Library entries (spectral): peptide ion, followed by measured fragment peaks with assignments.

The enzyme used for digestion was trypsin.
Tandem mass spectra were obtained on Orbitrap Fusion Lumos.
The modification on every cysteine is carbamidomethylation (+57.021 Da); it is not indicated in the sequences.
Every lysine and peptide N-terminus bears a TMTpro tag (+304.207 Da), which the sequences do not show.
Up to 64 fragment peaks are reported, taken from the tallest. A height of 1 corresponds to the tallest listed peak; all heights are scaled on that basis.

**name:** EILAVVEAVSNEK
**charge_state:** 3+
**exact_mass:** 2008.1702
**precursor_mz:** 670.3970
#peak_mz	I(rel)	Annotation
143.118	0.02	internal AV-CO
171.112	0.01	internal AV
199.143	0.02	internal VV
201.086	0.02	internal EA
201.123	0.02	internal VE-CO
202.082	0.02	internal SN
226.813	0.02
226.829	0.03
229.117	0.12	internal VE
232.176	0.02
233.179	0.02
244.092	0.01	internal NE
258.143	0.01	internal AVS
300.154	0.05	internal VEA
305.213	0.04	cleaved tag
328.185	0.04	internal VVE
330.715	0.07
331.124	0.02	internal SNE
366.233	0.33
373.702	0.01
388.287	0.04
399.223	0.02	internal AVVE
415.267	0.03
415.767	0.54
434.255	0.06	b1
450.317	0.02
451.318	0.30	y1
464.800	0.01
465.301	0.33
519.344	0.01	a2
529.823	0.07
547.339	0.15	b2
562.349	0.06	y2-H2O
565.341	0.02
580.360	0.17	y2
590.345	0.01
632.426	0.01	a3
659.425	0.02
660.359	0.01
660.422	0.27	b3
677.376	0.04	y3-NH3
693.399	0.01
694.403	0.21	y3
730.457	0.05
731.459	1.00	b4
746.399	0.03
763.423	0.03	y4-H2O
764.408	0.11	y4-NH3
780.432	0.02
781.434	0.44	y4
792.403	0.02
802.532	0.02	a5
829.524	0.03
830.527	0.85	b5
863.476	0.04	y5-NH3
880.502	0.10	y5
929.596	0.13	b6
934.511	0.02	y6-NH3
951.539	0.05	y6
1058.639	0.09	b7
1062.563	0.01	y7-H2O
1063.552	0.02	y7-NH3
1080.588	0.02	y7
1129.674	0.05	b8
END
ID confidence: very strong, 99%

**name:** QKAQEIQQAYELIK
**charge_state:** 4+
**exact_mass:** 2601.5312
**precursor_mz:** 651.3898
#peak_mz	I(rel)	Annotation
136.075	0.17	immonium Y
226.811	0.14
226.828	0.32
232.176	0.04
233.180	0.07
240.097	0.03
242.150	0.03	internal IQ
256.144	0.06
257.124	0.05	internal QQ
282.193	0.03
293.112	0.07	internal YE
305.214	0.08	cleaved tag
337.711	0.06
345.209	0.06
355.070	0.03
359.028	0.07
388.288	0.05
398.575	0.14
410.731	0.11
418.299	0.06
433.291	0.08	b2++
439.241	0.44
446.259	0.10
451.319	1.00	y1
468.810	0.11	b3++
474.757	0.08
495.791	0.07
521.976	0.06
532.837	0.18	b4++
545.321	0.16
546.356	0.08
562.351	0.08
564.402	0.54	y2
583.362	0.08
597.358	0.57	b5++
639.907	0.05
653.900	0.39	b6++
674.415	0.06
677.486	0.14	y3
689.414	0.36
704.436	0.06
711.401	0.13
717.929	0.25	b7++
725.415	0.05
726.440	0.06
781.960	0.19	b8++
806.530	0.11	y4
817.477	0.23	b9++
820.450	0.14
853.472	0.08
859.492	0.19
877.470	0.12
891.501	0.07
899.514	0.08
948.510	0.14
963.524	0.16	b11++
969.593	0.07	y5
978.849	0.04
1076.571	0.13
1141.607	0.04
1142.569	0.10
1155.887	0.04
2177.002	0.04
2452.663	0.04
END
ID confidence: very strong, 99%

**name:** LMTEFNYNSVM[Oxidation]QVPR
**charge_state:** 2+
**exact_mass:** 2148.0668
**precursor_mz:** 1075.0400
#peak_mz	I(rel)	Annotation
121.816	0.02
165.529	0.02
207.368	0.02
226.821	0.35
233.179	0.04
244.153	0.02
255.145	0.03	y2-NH3
272.171	0.09	y2
305.213	0.06	cleaved tag
309.239	0.02
315.457	0.02
378.741	0.02
390.303	0.09	a1
418.297	0.22	b1
436.165	0.02
458.835	0.02
477.043	0.03
482.272	0.05	y4-NH3
499.296	0.02	y4
525.278	0.02
549.336	0.10	b2
605.081	0.02
650.385	0.05	b3
745.249	0.03
745.350	0.02
768.434	0.03	y7-CH4SO
779.426	0.14	b4
782.929	0.02
898.500	0.02	a5
926.498	0.05	b5
1000.505	0.09
1034.038	0.05
1034.525	0.07
1040.542	0.06	b6
1043.038	1.00	p-CH4SO++
1067.523	0.02
1151.957	0.02
1155.995	0.03
1159.581	0.04	y10-CH4SO
1203.603	0.04	b7
1306.650	0.09	y11-CH4SO
1317.643	0.04	b8
1435.695	0.04	y12-CH4SO
1475.754	0.03
1536.735	0.07	y13-CH4SO
1667.777	0.12	y14-CH4SO
1668.801	0.04
1731.784	0.03	y14
1780.882	0.03
1839.868	0.03
1852.886	0.03
1907.905	0.04
1923.931	0.25
1924.932	0.36
1928.955	0.09
1987.925	0.03
1988.930	0.07
1989.906	0.03
1992.958	0.04
END
ID confidence: very strong, 99%

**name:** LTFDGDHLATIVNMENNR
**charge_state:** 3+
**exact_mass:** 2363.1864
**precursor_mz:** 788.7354
#peak_mz	I(rel)	Annotation
110.071	0.57	immonium H
175.119	0.04	y1
223.155	0.03	internal HL-CO
225.098	0.02
226.822	0.16
233.179	0.02
236.066	0.03
251.150	0.04	internal HL
268.165	0.02
272.135	0.02	y2-NH3
282.119	0.02
289.161	0.02	y2
305.214	0.03	cleaved tag
310.114	0.05	internal GDH
369.151	0.02
386.178	0.04	y3-NH3
390.303	0.03	a1
403.204	0.08	y3
418.298	0.13	b1
423.198	0.02	internal GDHL
451.321	0.03
519.346	0.11	b2
522.774	0.08
531.780	0.48
536.773	0.07	b7-H2O++
545.777	0.77	b7++
588.321	0.07
602.319	0.18	b8++
637.838	0.16	b9++
663.286	0.06	y5
666.414	0.04	b3
679.356	0.25	b10-H2O++
688.364	0.05	b10++
688.863	0.06	b10++ isotope
706.857	0.03
736.399	0.04
760.303	0.06	y6-NH3
777.327	0.19	y6
781.440	0.18	b4
783.063	0.03	p-NH3+++
838.462	0.06	b5
855.488	0.04
859.372	0.02	y7-NH3
876.398	0.32	y7
930.413	0.02
935.473	0.02	b6-H2O
952.488	0.04
953.489	1.00	b6
972.455	0.02	y8-NH3
989.482	0.19	y8
1043.498	0.02
1047.504	0.02
1062.548	0.02
1072.524	0.03
1073.519	0.03
1090.531	0.40
1102.529	0.05
1117.543	0.02
1143.557	0.05	y10-H2O
1161.566	0.64	y10
1256.641	0.02
1258.629	0.02
1274.651	0.21
1411.719	0.02	y12
END
ID confidence: very strong, 99%